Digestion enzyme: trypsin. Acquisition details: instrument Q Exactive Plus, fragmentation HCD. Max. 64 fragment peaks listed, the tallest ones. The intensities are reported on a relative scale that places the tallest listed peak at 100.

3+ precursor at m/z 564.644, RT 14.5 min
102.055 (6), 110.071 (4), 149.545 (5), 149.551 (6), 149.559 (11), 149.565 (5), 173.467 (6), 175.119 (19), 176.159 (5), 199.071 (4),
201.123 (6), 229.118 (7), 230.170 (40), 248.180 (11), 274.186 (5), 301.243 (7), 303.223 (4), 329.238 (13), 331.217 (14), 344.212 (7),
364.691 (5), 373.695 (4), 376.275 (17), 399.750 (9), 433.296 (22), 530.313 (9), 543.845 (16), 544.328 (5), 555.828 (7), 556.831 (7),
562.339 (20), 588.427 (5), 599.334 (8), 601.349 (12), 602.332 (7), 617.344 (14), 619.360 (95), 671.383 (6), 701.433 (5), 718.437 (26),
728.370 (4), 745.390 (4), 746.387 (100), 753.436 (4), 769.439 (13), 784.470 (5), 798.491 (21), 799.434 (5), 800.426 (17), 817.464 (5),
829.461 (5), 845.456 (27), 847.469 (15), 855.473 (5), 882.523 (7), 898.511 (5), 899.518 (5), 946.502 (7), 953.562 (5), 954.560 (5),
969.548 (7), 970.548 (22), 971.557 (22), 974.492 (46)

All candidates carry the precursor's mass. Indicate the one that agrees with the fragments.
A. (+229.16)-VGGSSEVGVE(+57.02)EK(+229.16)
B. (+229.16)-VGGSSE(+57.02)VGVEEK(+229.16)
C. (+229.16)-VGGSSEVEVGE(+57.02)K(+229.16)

Select C ((+229.16)-VGGSSEVEVGE(+57.02)K(+229.16)). Matches (b and y ions) = 7 for A, 4 for B and 10 for C.

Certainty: 0.90
Annotated peaks:
102.055 → imm(E)
201.123 → internal EV-CO
229.118 → internal EV
230.170 → whole tag
301.243 → a1
329.238 → b1
376.275 → y1
530.313 → b4
544.328 → y2-H2O
562.339 → y2
599.334 → b5-H2O
601.349 → y3-H2O
602.332 → y3-NH3
617.344 → b5
619.360 → y3
728.370 → b6-H2O
746.387 → b6
817.464 → a7
829.461 → y5-H2O
845.456 → b7
847.469 → y5
946.502 → a8
974.492 → b8